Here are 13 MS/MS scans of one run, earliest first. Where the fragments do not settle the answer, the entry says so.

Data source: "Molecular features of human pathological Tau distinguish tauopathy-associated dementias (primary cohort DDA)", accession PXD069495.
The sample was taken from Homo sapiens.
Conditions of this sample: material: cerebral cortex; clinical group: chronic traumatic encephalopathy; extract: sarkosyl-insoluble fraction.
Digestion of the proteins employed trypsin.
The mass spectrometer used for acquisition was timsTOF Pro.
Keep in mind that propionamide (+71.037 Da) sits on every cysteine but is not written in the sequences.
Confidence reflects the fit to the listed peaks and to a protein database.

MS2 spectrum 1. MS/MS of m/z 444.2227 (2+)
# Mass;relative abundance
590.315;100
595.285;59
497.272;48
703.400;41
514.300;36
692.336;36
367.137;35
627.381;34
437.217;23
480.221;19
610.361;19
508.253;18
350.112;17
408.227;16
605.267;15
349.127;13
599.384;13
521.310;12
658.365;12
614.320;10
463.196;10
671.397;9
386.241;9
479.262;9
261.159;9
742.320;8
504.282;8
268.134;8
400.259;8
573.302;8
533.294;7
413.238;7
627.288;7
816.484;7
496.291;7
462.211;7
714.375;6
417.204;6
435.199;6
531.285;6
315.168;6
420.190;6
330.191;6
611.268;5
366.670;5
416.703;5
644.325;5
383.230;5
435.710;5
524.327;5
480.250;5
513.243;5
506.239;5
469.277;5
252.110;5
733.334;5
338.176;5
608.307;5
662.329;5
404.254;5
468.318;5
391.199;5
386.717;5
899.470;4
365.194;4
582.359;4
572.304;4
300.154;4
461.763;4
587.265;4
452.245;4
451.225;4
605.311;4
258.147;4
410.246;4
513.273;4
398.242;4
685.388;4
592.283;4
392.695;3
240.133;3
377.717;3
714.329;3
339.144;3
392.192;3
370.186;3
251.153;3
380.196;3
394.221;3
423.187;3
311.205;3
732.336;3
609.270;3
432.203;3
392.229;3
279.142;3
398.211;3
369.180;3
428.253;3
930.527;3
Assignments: 261.159 [y(2) +NK]; 408.227 [y(3) +F]; 521.310 [y(4) +L]; 658.365 [y(5) +H]; 367.137 [b(3) +DNH]; 480.221 [b(4) +L]; 627.288 [b(5) +F]; 391.199 [y(3)-NH3]; 504.282 [y(4)-NH3]; 349.127 [b(3)-H2O]; 350.112 [b(3)-NH3]; 462.211 [b(4)-H2O]; 463.196 [b(4)-NH3]; 609.270 [b(5)-H2O]; 339.144 [a(3)]; 435.710 [precursor-NH3++]
Proposed sequence: DNHLFNK (probable)
Explained intensity: 18%

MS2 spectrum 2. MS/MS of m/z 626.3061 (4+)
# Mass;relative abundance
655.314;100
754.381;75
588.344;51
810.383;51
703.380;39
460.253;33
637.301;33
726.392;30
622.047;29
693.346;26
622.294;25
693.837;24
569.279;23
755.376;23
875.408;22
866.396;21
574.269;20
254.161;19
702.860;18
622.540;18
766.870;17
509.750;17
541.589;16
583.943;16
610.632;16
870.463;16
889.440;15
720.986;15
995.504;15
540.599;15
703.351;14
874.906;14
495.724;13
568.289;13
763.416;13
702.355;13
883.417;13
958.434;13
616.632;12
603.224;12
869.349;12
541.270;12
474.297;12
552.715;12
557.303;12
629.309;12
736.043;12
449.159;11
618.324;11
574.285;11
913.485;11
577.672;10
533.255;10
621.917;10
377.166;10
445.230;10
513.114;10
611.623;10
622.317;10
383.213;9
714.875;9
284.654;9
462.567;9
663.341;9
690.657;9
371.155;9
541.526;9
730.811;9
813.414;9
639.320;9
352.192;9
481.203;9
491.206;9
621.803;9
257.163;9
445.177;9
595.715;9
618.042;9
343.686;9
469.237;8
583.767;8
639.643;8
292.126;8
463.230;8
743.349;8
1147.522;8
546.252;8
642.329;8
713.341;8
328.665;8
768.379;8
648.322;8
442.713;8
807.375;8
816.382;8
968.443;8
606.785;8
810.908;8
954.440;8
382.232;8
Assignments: 460.253 [y(4)]; 588.344 [y(5) +K]; 703.380 [y(6) +D]; 352.192 [y(6)++]; 889.440 [y(7) +W]; 445.230 [y(7)++]; 509.750 [y(8)++ +E]; 1147.522 [y(9) +E]; 574.269 [y(9)++]; 702.355 [y(11)++ +QK]; 766.870 [y(12)++ +E]; 810.383 [y(13)++ +S]; 540.599 [y(13)+++]; 874.906 [y(14)++ +E]; 616.632 [y(15)+++ +V]; 254.161 [b(2) +RP]; 568.289 [b(5) +QAN(+0.98)]; 655.314 [b(6) +S]; 754.381 [b(7) +V]; 883.417 [b(8) +E]; 807.375 [b(14)++]; 629.309 [y(10)-H2O++]; 693.346 [y(11)-H2O++]; 693.837 [y(11)-NH3++]; 637.301 [b(6)-H2O]; 866.396 [b(8)-NH3]; 726.392 [a(7)]; 621.803 [precursor-H2O++++]; 622.047 [precursor-NH3++++]; 622.294 [precursor-NH3++++ 13C]; 622.540 [precursor-NH3++++ 13C2]; 702.860 [y(11)++ 13C]; 875.408 [y(14)++ 13C]
Proposed sequence: RPQAN(+0.98)SVESEQKEEWDKDVAR (probable); else RPQ(+0.98)ANSVESEQKEEWDKDVAR (outside chance)
Explained intensity: 54% | Source protein: Serine/threonine-protein kinase MARK1 (MARK1, Q9P0L2) | Location: 439-459 | Taxon: Homo sapiens

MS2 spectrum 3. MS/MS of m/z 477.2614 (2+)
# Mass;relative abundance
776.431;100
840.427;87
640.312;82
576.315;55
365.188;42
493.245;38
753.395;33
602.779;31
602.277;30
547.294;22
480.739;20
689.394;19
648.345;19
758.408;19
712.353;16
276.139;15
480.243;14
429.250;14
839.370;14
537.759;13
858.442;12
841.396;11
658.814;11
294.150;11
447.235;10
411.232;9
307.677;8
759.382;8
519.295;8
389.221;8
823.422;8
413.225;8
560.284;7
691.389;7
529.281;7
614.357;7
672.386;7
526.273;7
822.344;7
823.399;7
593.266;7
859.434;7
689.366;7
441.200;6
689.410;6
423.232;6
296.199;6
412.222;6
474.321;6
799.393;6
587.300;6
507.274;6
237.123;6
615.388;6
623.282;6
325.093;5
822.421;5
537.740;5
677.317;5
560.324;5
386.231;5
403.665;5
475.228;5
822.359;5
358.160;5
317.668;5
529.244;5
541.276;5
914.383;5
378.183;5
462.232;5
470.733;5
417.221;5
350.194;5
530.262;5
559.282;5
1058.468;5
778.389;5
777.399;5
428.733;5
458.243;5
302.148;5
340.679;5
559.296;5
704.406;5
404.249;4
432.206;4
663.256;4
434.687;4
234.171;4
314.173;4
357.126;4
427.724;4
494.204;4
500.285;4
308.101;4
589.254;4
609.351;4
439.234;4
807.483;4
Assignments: 294.150 [y(2) +M(+15.99)K]; 365.188 [y(3) +A]; 493.245 [y(4) +Q]; 640.312 [y(5) +F]; 753.395 [y(6) +L]; 840.427 [y(7) +S]; 276.139 [y(2)-H2O]; 576.315 [y(5)-CH4SO]; 623.282 [y(5)-NH3]; 689.394 [y(6)-CH4SO]; 776.431 [y(7)-CH4SO]; 822.421 [y(7)-H2O]; 823.399 [y(7)-NH3]; 296.199 [b(3)-H2O]; 389.221 [internal LFQ]; 494.204 [internal FQAM(+15.99)]
Proposed sequence: ISLFQAM(+15.99)K (secure)
Explained intensity: 45% | Source protein: Plectin (PLEC, Q15149) | Taxon: Homo sapiens

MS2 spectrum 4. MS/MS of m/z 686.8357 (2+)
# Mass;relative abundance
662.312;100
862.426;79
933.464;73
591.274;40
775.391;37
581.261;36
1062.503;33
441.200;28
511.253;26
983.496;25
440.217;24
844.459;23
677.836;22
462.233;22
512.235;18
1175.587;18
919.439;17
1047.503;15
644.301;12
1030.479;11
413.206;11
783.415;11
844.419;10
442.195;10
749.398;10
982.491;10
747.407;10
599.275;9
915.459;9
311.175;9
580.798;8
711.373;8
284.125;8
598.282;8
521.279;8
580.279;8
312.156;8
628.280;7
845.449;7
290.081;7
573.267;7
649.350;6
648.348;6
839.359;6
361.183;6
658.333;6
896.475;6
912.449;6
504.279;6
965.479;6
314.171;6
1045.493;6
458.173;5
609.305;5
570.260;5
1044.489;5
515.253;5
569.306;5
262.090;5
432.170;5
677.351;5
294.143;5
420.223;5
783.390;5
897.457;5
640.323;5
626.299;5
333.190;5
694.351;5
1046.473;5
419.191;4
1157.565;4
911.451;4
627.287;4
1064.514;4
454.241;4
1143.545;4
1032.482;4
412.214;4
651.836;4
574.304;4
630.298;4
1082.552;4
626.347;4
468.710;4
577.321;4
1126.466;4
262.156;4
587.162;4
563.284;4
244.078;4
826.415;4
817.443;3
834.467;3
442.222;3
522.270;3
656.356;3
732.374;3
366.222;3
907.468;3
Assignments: none
Proposed sequence: no confident match

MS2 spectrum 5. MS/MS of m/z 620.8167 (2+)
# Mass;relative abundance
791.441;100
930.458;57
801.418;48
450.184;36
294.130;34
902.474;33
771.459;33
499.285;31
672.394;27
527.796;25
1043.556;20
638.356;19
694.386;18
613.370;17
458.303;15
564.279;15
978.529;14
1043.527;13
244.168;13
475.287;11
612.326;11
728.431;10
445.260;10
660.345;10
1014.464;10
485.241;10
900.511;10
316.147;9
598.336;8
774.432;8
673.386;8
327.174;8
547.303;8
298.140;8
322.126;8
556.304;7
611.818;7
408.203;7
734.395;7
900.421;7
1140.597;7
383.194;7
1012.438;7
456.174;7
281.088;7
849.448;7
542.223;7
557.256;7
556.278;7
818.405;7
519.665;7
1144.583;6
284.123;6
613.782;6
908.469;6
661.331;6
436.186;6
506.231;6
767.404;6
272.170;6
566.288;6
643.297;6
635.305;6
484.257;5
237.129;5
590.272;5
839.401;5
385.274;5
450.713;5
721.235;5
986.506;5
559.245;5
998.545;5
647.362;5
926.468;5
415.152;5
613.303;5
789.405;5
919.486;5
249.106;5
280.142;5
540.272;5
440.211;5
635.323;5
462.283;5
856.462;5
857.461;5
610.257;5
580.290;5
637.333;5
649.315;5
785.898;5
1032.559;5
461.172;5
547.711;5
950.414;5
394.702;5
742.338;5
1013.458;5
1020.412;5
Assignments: 484.257 [y(4)]; 694.386 [y(6) +PI]; 791.441 [y(7) +P]; 919.486 [y(8) +Q]; 322.126 [b(2) +CF]; 450.184 [b(3) +Q]; 902.474 [y(8)-NH3]; 294.130 [a(2)]; 445.260 [internal PPIH]; 660.345 [internal PPIHQS]
Proposed sequence: CFQPPIHQSL (uncertain)

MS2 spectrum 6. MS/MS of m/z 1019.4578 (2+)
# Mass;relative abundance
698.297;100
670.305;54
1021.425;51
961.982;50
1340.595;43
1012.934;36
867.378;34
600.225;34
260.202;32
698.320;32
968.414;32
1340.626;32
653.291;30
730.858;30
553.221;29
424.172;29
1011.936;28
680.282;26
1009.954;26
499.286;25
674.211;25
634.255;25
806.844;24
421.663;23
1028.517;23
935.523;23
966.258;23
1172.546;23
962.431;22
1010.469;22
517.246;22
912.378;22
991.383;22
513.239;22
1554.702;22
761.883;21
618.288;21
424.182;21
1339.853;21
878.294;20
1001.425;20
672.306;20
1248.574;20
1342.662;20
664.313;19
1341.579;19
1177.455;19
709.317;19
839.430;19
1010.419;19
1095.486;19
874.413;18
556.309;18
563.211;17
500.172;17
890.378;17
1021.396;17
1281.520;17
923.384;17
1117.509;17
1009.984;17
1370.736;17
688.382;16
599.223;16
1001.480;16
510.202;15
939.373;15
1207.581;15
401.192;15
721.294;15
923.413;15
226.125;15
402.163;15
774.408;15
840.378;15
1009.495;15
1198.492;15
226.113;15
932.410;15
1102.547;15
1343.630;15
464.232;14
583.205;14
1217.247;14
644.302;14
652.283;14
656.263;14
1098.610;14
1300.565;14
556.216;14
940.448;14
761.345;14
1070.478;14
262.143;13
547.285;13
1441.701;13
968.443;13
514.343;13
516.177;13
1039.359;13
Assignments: 262.143 [y(2) +DK]; 652.283 [y(5) +ENF]; 709.317 [y(6) +G]; 867.378 [y(8) +SA]; 968.443 [y(9) +T]; 1340.626 [y(12) +PQF]; 1554.702 [y(14) +DV]; 599.223 [b(5)]; 698.297 [b(6) +V]; 923.413 [b(8) +PQ]; 1070.478 [b(9) +F]; 680.282 [b(6)-H2O]; 806.844 [b(15)-NH3++]; 670.305 [a(6)]; 1010.469 [precursor-H2O++]
Proposed sequence: (-18.01)-EKEDDVPQFTSAGENFDK (outside chance)

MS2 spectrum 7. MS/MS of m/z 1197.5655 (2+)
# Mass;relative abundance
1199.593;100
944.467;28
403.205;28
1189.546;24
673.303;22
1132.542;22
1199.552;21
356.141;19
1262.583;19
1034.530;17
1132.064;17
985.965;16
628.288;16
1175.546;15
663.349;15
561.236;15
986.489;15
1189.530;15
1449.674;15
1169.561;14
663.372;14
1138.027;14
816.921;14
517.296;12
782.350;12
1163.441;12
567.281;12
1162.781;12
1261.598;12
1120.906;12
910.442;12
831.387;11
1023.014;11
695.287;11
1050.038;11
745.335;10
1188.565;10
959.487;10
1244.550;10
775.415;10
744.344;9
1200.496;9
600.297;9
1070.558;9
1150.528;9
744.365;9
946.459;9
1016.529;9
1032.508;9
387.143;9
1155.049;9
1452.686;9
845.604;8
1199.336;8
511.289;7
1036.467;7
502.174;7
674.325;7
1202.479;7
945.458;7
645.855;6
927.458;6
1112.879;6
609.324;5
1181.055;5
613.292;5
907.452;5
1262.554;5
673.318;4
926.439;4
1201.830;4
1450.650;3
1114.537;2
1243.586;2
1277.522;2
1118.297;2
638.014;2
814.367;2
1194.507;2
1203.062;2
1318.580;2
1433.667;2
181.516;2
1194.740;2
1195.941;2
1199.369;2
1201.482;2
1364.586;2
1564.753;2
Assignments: 403.205 [y(3) +NNR]; 663.349 [y(5) +FI]; 1261.598 [y(10)]; 1449.674 [y(12) +ST]; 985.965 [y(17)++]; 673.318 [b(6)]; 744.344 [b(7) +A]; 831.387 [b(8) +S]; 944.467 [b(9) +I]; 1132.542 [b(11) +ST]; 1243.586 [y(10)-H2O]; 1244.550 [y(10)-NH3]; 673.303 [y(11)-NH3++]; 926.439 [b(9)-H2O]; 1114.537 [b(11)-H2O]; 1188.565 [precursor-NH3++]; 674.325 [b(6) 13C]
Proposed sequence: MYGAHLASISTPEEQDFINNR picked at isotope +1 (uncertain); else MYGAHLASISTPEEQ(+0.98)DFINNR (outside chance)

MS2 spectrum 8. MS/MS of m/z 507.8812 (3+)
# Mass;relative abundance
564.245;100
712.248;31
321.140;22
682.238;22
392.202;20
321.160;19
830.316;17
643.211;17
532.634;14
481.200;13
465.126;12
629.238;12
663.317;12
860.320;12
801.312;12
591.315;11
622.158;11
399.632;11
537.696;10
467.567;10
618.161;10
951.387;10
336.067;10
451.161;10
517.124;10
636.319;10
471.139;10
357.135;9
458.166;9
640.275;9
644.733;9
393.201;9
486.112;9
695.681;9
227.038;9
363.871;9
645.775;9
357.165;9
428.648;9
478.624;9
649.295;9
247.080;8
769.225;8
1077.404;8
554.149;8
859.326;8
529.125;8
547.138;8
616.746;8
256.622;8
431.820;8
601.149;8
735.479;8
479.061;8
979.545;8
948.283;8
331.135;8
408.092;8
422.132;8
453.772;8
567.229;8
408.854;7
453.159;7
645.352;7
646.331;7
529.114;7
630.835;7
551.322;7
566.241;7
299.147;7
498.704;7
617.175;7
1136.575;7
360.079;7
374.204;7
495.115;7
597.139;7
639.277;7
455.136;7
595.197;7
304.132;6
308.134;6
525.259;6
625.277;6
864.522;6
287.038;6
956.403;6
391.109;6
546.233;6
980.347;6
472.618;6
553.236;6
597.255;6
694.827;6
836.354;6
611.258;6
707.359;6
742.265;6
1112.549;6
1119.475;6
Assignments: 321.160 [y(2) +CK]; 392.202 [y(3) +A]; 564.245 [y(5) +GD]; 663.317 [y(6) +V]; 712.248 [b(6)]; 859.326 [b(7) +F]; 304.132 [y(2)-NH3]; 546.233 [y(5)-H2O]
Proposed sequence: LFSVPDFVGDACK with an iron(III) ion in place of three protons (+52.911 Da) (unlocalised) (uncertain)

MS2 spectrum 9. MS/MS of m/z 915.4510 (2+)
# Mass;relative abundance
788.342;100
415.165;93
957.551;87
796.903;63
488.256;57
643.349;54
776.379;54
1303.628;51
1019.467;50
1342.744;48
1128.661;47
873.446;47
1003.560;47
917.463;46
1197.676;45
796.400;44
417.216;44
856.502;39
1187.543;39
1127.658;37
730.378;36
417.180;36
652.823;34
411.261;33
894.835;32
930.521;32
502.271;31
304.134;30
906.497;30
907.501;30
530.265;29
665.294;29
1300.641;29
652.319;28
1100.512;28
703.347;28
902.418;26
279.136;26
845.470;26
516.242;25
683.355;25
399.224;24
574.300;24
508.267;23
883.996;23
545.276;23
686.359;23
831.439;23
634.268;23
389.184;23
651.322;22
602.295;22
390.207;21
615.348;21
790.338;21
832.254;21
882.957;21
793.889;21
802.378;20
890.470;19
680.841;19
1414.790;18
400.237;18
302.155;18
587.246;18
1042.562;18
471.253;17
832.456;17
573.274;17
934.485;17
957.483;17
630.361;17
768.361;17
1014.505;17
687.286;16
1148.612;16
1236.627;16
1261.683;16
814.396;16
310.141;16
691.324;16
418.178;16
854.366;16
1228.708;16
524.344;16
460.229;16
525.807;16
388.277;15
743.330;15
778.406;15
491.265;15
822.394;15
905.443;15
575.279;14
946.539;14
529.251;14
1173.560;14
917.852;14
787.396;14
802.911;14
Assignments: 279.136 [y(2) +PY]; 788.342 [y(6)]; 1100.512 [y(9) +AQL]; 1187.543 [y(10) +S]; 1300.641 [y(11) +L]; 302.155 [b(3) +MIG]; 417.180 [b(4) +D]; 530.265 [b(5) +I]; 643.349 [b(6) +L]; 730.378 [b(7) +S]; 1042.562 [b(10) +AQL]; 776.379 [b(14)++]; 389.184 [y(3)-H2O]; 703.347 [b(13)-H2O++]; 502.271 [a(5)]
Proposed sequence: MIGDILSAQLPHM(+15.99)QPY (favoured)

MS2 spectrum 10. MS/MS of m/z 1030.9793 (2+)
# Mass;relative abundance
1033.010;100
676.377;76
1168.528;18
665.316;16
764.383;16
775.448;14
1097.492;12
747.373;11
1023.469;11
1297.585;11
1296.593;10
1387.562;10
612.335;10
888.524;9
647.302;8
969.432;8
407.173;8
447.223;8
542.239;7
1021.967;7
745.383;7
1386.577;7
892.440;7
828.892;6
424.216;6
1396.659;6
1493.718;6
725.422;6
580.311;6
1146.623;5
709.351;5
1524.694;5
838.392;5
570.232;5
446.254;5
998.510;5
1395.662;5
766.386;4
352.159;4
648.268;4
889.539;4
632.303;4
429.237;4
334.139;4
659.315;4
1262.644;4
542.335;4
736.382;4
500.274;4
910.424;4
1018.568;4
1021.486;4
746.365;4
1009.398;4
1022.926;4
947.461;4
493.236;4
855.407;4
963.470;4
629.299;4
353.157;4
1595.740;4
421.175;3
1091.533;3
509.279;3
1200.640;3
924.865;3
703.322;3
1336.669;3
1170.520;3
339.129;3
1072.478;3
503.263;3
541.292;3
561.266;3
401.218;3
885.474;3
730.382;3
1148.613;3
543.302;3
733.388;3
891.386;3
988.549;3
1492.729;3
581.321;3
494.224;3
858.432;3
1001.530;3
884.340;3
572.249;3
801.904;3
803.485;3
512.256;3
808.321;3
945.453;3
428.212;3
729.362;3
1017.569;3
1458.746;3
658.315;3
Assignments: 580.311 [y(4)]; 709.351 [y(5) +E]; 838.392 [y(6) +E]; 969.432 [y(7) +M]; 1097.492 [y(8) +Q]; 1168.528 [y(9) +A]; 1296.593 [y(10) +Q]; 1395.662 [y(11) +V]; 1524.694 [y(12) +E]; 1595.740 [y(13) +A]; 665.316 [b(6)]; 764.383 [b(7) +V]; 892.440 [b(8) +Q]; 963.470 [b(9) +A]; 1091.533 [b(10) +Q]; 334.139 [b(3)-H2O]; 447.223 [b(4)-H2O]; 647.302 [b(6)-H2O]; 746.365 [b(7)-H2O]; 945.453 [b(9)-H2O]; 736.382 [a(7)]; 1021.486 [precursor-H2O++]; 1021.967 [precursor-NH3++]; 428.212 [internal AEVQ]; 747.373 [b(7)-H2O 13C]; 1396.659 [y(11) 13C]
Proposed sequence: YTSIAEVQAQMEEEYLR picked at isotope +1 (probable)
Explained intensity: 27% | Source protein: Striatin-interacting protein 1 (STRIP1, Q5VSL9) | Location: 475-491 | Taxon: Homo sapiens

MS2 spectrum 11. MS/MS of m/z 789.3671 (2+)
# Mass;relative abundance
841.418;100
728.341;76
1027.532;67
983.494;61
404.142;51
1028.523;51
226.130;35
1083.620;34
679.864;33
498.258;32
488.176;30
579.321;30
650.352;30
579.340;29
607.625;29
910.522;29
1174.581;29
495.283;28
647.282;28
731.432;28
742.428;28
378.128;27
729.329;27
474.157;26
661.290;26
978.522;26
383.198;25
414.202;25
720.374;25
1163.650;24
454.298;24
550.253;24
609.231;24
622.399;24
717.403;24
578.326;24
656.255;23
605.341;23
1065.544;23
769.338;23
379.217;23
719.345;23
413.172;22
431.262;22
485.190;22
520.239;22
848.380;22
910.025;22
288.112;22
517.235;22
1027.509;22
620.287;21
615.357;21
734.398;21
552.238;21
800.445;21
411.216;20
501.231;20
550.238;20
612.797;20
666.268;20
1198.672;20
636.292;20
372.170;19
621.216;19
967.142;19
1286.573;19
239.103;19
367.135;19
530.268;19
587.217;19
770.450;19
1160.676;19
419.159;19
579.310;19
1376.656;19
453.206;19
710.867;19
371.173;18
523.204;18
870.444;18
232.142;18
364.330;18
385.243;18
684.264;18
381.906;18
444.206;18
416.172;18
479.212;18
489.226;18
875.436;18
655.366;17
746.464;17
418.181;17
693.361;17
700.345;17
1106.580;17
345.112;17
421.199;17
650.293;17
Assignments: 232.142 [y(2) +GR]; 379.217 [y(3) +F]; 728.341 [y(6) +ADY]; 841.418 [y(7) +I]; 1027.532 [y(9) +SV]; 1174.581 [y(10) +F]; 1376.656 [y(12) +DS]; 404.142 [b(4)]; 621.216 [b(6)-NH3]
Proposed sequence: SNDSFSVIADYFGR (favoured)

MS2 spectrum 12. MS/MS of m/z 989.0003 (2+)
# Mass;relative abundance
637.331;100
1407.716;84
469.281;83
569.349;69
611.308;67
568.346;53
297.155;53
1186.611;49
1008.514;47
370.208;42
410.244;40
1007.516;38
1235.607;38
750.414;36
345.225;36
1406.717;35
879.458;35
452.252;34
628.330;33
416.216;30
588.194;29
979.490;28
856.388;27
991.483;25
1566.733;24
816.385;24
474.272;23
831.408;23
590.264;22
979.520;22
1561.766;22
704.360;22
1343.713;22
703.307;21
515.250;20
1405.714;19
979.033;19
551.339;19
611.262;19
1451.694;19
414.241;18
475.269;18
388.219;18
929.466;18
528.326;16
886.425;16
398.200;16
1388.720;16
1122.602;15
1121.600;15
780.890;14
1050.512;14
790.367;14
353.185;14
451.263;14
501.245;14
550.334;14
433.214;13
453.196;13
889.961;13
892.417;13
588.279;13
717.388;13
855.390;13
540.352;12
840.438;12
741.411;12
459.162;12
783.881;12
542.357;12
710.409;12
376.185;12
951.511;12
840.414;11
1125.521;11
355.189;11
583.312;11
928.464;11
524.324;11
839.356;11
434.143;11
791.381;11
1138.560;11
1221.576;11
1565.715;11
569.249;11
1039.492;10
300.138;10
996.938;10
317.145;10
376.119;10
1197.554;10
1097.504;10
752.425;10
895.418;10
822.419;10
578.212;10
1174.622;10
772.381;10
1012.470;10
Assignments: 501.245 [y(3) +YYR]; 588.279 [y(4) +S]; 703.307 [y(5) +D]; 816.385 [y(6) +L]; 929.466 [y(7) +L]; 1186.611 [y(10) +GSL]; 780.890 [y(13)++ +CSL]; 317.145 [b(3) +TSQ]; 416.216 [b(4) +V]; 590.264 [b(5) +C]; 790.367 [b(7) +SL]; 1388.720 [b(13)]; 772.381 [y(13)-NH3++]; 398.200 [b(4)-H2O]; 388.219 [a(4)]; 979.490 [precursor-H2O++]
Proposed sequence: TSQVCSLGSLLLDSYYR picked at isotope +1 (probable)
Explained intensity: 14% | Source protein: Phosphatidylinositol-3,5-bisphosphate 3-phosphatase MTMR6 (MTMR6, Q9Y217) | Location: 343-359 | Taxon: Homo sapiens

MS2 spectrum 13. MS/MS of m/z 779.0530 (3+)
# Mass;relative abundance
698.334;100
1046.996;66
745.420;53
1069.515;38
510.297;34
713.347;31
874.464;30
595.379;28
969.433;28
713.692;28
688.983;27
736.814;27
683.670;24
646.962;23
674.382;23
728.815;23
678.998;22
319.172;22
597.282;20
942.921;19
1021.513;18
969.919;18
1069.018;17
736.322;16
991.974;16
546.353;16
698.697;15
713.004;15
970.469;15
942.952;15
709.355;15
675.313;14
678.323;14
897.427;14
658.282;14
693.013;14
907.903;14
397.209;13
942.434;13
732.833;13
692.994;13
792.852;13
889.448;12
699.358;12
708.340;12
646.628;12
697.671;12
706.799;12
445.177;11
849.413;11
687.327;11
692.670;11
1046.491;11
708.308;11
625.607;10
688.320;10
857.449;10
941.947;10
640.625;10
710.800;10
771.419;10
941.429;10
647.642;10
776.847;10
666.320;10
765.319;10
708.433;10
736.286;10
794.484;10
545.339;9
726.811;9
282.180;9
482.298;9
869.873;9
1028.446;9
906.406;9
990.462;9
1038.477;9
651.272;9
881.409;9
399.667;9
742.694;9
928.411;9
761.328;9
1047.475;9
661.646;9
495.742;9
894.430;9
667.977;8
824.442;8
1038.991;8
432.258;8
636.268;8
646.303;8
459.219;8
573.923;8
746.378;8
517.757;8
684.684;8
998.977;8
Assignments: 319.172 [y(3) +SGR]; 432.258 [y(4) +L]; 545.339 [y(5) +L]; 674.382 [y(6) +E]; 745.420 [y(7) +A]; 874.464 [y(8) +E]; 1021.513 [y(9) +F]; 928.411 [y(16)++]; 1069.018 [y(19)++ +PLA]; 713.004 [y(19)+++]; 761.328 [b(7)]; 857.449 [y(8)-NH3]; 1069.515 [y(19)++ 13C]
Proposed sequence: VVPLADIITPNQFEAELLSGR plus an iron(III) ion in place of three protons (+52.911 Da), site not determined (uncertain)